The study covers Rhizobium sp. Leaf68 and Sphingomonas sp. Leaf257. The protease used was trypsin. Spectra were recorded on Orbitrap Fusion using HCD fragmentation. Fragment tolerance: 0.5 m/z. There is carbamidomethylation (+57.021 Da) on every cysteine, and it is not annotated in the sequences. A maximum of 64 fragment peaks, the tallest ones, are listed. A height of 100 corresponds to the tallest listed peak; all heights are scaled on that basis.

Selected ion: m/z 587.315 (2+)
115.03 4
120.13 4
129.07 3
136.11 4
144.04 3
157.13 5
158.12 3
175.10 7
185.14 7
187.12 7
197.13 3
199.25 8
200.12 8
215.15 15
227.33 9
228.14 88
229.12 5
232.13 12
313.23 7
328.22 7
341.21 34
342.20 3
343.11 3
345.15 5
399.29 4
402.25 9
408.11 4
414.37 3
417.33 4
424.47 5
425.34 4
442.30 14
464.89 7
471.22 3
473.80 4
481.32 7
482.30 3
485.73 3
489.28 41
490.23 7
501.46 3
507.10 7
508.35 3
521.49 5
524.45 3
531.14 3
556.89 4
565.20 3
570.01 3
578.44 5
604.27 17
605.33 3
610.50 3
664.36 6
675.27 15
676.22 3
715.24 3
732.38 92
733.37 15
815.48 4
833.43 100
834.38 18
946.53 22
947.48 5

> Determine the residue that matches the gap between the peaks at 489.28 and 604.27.
The separation is 114.99, consistent with aspartate (D) at residue mass 115.03.

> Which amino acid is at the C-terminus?
Arginine [R].

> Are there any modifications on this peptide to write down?
Yes, it carries carbamylation on the N-terminus.

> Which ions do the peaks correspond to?
115.03 b1, 157.13 y1-H2O, 175.10 y1, 200.12 a2, 215.15 y2-NH3, 228.14 b2, 232.13 y2, 313.23 a3, 328.22 y3-NH3, 341.21 b3, 345.15 y3, 402.25 y4, 442.30 b4, 473.80 y10++, 481.32 b5-H2O, 489.28 y5, 490.23 y5 13C, 604.27 y6, 605.33 y6 13C, 675.27 y7, 676.22 y7 13C, 732.38 y8, 733.37 y8 13C, 815.48 y9-H2O, 833.43 y9, 834.38 y9 13C, 946.53 y10, 947.48 y10 13C

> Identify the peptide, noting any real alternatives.
[Carbamyl]-AIITGADSGIGR (fairly confident)

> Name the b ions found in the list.
b1, b2, b3 and b4.